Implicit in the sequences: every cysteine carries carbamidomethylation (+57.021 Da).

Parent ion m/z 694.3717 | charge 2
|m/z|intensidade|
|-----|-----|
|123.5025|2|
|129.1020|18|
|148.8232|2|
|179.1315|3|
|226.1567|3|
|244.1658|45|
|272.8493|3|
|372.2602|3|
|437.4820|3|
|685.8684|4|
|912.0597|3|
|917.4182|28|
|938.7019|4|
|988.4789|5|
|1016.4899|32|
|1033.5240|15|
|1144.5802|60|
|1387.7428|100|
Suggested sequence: RQAAMTEEVKPK (prob. 90%)
Monoisotopic mass: 1386.7289 Da
Mass error: -0.1 ppm
Share of listed intensity explained: 88%
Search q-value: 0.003
Organism: Trichoplusia ni
Neutral mass: 1386.729 Da
Annotated peaks:
244.1658	y2
372.2602	y3
917.4182	b8
1016.4899	b9
1144.5802	b10
129.1020	y1-H2O
226.1567	y2-H2O
685.8684	prec-NH3 2+
1387.7428	prec

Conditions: The study's record names Spodoptera frugiperda and Trichoplusia ni. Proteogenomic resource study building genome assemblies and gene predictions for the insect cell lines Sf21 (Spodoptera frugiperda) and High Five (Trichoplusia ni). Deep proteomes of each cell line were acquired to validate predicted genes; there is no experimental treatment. Conditions of this sample: strain: High Five; material: cells; extract: tryptic peptides, high pH reversed-phase prefractionated; method: MaxQuant Andromeda peak list, HCD FTMS. Proteins were digested with trypsin. Where isotope peaks gave a fragment's charge, it was converted to its singly charged m/z.